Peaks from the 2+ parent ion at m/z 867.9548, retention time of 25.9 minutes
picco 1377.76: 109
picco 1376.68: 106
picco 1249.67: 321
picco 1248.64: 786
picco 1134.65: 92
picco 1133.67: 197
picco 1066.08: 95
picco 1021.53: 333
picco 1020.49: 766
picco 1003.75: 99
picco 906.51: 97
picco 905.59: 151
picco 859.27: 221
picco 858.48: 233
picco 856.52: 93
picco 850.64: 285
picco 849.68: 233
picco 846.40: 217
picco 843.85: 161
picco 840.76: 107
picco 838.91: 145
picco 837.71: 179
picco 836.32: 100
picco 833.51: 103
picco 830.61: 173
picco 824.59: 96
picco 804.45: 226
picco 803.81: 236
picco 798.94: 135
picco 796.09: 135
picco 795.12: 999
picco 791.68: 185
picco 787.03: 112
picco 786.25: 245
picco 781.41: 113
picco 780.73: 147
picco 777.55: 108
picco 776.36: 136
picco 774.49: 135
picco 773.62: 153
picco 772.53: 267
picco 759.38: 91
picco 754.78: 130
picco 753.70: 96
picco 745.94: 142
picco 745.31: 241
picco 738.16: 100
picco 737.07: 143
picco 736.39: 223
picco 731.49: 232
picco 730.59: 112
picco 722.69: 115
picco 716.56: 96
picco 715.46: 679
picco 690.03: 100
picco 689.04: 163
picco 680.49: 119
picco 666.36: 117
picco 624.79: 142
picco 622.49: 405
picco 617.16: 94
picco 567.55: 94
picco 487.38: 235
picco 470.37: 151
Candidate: AGFTDRKEDIDQLVK
Probability: 0.99
Mods: none
Calculated mass: 1733.8948 Da
Precursor error: +0.1 ppm
Share of listed intensity explained: 47%
Cleavages seen: 8 of 14
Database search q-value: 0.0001
Species: Staphylococcus aureus
Precursor neutral mass: 1733.895 Da
Order not fixed by the main ion series: A1-F3, T4-D5, R6-K7, L13-K15
Identified fragments: {"y4": 487.38, "y6": 715.46, "y7": 830.61, "y10^2+": 622.49, "y12^2+": 730.59, "b7": 776.36, "b8": 905.59, "b9": 1020.49, "b10": 1133.67, "b11": 1248.64, "b12": 1376.68, "y4-NH3": 470.37, "b7-NH3": 759.38, "b14^2+ or y13-H2O^2+": 795.12, "y6 M+1": 716.56, "b8 M+1": 906.51, "b9 M+1": 1021.53, "b10 M+1": 1134.65, "b11 M+1": 1249.67, "b12 M+1": 1377.76}

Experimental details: This sample is of Staphylococcus aureus origin. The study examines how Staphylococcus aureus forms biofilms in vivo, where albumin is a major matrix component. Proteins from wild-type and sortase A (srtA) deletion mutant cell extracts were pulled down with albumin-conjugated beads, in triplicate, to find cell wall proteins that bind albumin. Sample conditions: genotype: wild type; treatment: albumin bait; extract: albumin pull-down. The digest was prepared with trypsin. The instrument in this experiment was LTQ Orbitrap Elite; ions were fragmented by CID. Fragments were measured at unit resolution, so match them within 0.5 m/z.